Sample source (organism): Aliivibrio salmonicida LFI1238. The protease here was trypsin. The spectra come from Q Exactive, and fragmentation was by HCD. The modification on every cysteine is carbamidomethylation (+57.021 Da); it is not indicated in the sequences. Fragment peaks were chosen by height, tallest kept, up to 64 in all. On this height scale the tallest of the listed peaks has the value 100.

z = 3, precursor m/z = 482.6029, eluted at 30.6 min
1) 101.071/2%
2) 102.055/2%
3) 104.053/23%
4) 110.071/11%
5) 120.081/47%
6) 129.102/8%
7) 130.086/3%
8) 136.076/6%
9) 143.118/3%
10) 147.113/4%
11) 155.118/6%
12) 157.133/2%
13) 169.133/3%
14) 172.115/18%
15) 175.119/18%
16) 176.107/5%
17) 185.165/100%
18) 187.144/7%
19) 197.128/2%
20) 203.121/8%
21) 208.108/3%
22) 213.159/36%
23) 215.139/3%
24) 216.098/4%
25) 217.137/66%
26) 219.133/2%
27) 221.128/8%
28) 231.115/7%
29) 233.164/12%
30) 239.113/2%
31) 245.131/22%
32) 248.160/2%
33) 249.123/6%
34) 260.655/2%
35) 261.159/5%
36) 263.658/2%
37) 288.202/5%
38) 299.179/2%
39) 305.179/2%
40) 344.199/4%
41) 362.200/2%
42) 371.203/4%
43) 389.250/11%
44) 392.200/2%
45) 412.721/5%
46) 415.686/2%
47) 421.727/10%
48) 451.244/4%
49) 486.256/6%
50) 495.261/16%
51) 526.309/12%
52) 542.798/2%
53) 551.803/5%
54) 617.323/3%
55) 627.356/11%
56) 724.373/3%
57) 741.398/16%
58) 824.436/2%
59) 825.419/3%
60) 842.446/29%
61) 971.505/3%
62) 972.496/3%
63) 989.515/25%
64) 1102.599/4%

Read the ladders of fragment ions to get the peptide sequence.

The precursor m/z of 482.6029 at charge 3+ translates to a neutral mass of 1444.787 Da.

With water plus a proton (19.018) as the starting point, the y ladder from the C-terminus reads:
y1 175.119: +156.101 = R
y2 288.202: +113.083 = L/I
y3 389.250: +101.048 = T
y4 526.309: +137.059 = H
y5 627.356: +101.047 = T
y6 741.398: +114.042 = N
y7 842.446: +101.048 = T
y8 989.515: +147.069 = F
y9 1102.599: +113.084 = L/I
MH+ exceeds the last y ion by 343.20, corresponding to a gap, not read here

b series, N-terminal residue first, counted from a proton (1.007):
b2 213.159: +212.152 = a gap (could be L/I + V, in either order)
b3 344.199: +131.040 = M

Partial sequence: <gap 212.152>MLFTNTHTLR. Read L as L or I.

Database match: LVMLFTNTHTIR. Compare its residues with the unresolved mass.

212.152 Da is LV, whose residues add up to 212.152.
Peptide mass: 1444.786 Da (calculated).

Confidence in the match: 0.99
Assignments: 104.05 is imm. M; 110.07 is imm. H; 120.08 is imm. F; 175.12 is y1; 185.17 is a2; 187.14 is internal TI-CO; 197.13 is internal TI-H2O; 203.12 is internal VM-CO; 213.16 is b2; 215.14 is internal TI; 216.10 is internal TN; 217.14 is internal ML-CO; 221.13 is internal FT-CO; 231.12 is internal VM; 233.16 is internal LF-CO; 239.11 is internal TH; 245.13 is internal ML; 249.12 is internal FT; 261.16 is internal LF; 263.66 is y4²⁺; 288.20 is y2; 305.18 is y5-H2O²⁺; 344.20 is b3; 362.20 is y6-H2O²⁺; 371.20 is y6²⁺; 389.25 is y3; 392.20 is internal MLF; 412.72 is y7-H2O²⁺; 421.73 is y7²⁺; 486.26 is y8-H2O²⁺; 495.26 is y8²⁺; 526.31 is y4; 542.80 is y9-H2O²⁺; 551.80 is y9²⁺; 617.32 is y10²⁺; 627.36 is y5; 724.37 is y6-NH3; 741.40 is y6; 824.44 is y7-H2O; 825.42 is y7-NH3; 842.45 is y7; 971.51 is y8-H2O; 972.50 is y8-NH3; 989.52 is y8; 1102.60 is y9